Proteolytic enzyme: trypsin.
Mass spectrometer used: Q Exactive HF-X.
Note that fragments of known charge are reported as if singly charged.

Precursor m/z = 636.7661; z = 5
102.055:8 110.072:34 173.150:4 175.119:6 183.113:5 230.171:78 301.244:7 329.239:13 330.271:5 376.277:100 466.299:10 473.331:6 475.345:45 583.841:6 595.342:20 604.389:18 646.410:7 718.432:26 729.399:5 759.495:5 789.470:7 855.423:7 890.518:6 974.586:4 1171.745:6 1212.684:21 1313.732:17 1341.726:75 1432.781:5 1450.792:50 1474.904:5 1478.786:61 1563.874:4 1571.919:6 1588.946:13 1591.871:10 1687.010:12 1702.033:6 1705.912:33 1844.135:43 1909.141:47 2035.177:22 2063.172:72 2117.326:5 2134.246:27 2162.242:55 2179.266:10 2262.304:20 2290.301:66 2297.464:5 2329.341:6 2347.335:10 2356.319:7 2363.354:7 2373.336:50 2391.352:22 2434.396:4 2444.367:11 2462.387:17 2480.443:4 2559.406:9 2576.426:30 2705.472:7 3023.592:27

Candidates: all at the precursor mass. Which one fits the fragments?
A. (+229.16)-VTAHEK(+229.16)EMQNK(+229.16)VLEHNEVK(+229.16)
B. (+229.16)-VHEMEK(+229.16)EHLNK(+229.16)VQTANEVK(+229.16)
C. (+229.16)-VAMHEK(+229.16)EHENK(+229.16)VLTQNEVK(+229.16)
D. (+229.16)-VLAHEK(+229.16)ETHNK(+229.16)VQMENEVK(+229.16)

B: (+229.16)-VHEMEK(+229.16)EHLNK(+229.16)VQTANEVK(+229.16). The matched b and y ions number 8 for A, 25 for B, 8 for C and 8 for D.

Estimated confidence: 99%
Fragment annotation: 102.055 = imm(E); 110.072 = imm(H); 230.171 = intact tag; 301.244 = a1; 329.239 = b1; 376.277 = y1; 466.299 = b2; 475.345 = y2; 595.342 = b3; 604.389 = y3; 718.432 = y4; 789.470 = y5; 855.423 = b5; 890.518 = y6; 1212.684 = b6; 1313.732 = a7; 1341.726 = b7; 1450.792 = a8; 1474.904 = y9; 1478.786 = b8; 1563.874 = a9; 1571.919 = y10-NH3; 1588.946 = y10; 1591.871 = b9; 1702.033 = y11; 1705.912 = b10; 2035.177 = a11; 2063.172 = b11; 2134.246 = a12; 2162.242 = b12; 2262.304 = a13; 2290.301 = b13; 2363.354 = a14; 2373.336 = b14-H2O; 2391.352 = b14; 2434.396 = a15; 2444.367 = b15-H2O; 2462.387 = b15; 2559.406 = b16-NH3; 2576.426 = b16; 2705.472 = b17